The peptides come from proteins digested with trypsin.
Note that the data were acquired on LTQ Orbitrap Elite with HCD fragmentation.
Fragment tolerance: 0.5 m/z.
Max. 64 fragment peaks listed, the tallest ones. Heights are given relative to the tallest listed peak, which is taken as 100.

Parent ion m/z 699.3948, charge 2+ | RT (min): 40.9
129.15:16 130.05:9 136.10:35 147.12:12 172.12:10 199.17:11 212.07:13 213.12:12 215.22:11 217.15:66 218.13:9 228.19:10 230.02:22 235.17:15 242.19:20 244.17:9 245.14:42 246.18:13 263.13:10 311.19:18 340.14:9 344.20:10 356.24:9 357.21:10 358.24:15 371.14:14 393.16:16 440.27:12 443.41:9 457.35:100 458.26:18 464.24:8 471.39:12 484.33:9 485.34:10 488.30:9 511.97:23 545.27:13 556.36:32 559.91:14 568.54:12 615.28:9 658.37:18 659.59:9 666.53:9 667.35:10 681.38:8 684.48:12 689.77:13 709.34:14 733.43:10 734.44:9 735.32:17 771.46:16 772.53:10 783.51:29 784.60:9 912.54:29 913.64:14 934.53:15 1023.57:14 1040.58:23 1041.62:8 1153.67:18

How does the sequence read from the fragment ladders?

Neutral mass 1396.775 Da (precursor m/z 699.3948, 2+).

y series read C-terminus first; origin at water plus a proton (19.018):
y1 147.12: +128.10 = K/Q
y2 246.18: +99.06 = V
y4 457.35: +211.17 = maybe N + P; order not shown
y5 556.36: +99.01 = V
y6 684.48: +128.12 = K/Q
y7 783.51: +99.03 = V
y8 912.54: +129.03 = E
y9 1040.58: +128.04 = K/Q
y10 1153.67: +113.09 = L/I
What is left from the last y ion to MH+: 244.11 = maybe D + E, or F + P, or L/I + M, or M(+15.99) + P; order not shown

b ladder, read from the N-terminal end, beginning with a proton (1.007):
b2 245.14: +244.13 = maybe D + E, or F + P, or L/I + M, or M(+15.99) + P; order not shown
b3 358.24: +113.10 = L/I
b5 615.28: +257.04 = maybe A + W, or E + K/Q, or R + T; order not shown

These steps get as far as [gap 244.13]L(K/Q)EV(K/Q)V[gap 211.17]V(K/Q), leaving the gaps open. L is written for L/I.

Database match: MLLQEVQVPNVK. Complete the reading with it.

244.13 Da is ML, whose residues add up to 244.125.
211.17 Da is PN, whose residues add up to 211.096.
Total: 1396.775 Da calculated, 1396.775 Da from the precursor.

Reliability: 99%
Fragment annotation:
| m/z | ion |
|---|---|
| 129.15 | y1-H2O |
| 147.12 | y1 |
| 217.15 | a2 |
| 228.19 | y2-H2O |
| 245.14 | b2 |
| 246.18 | y2 |
| 340.14 | b3-H2O |
| 358.24 | b3 |
| 440.27 | y4-NH3 |
| 457.35 | y4 |
| 556.36 | y5 |
| 615.28 | b5 |
| 667.35 | y6-NH3 |
| 684.48 | y6 |
| 783.51 | y7 |
| 784.60 | y7 M+1 |
| 912.54 | y8 |
| 913.64 | y8 M+1 |
| 1023.57 | y9-NH3 |
| 1040.58 | y9 |
| 1041.62 | y9 M+1 |
| 1153.67 | y10 |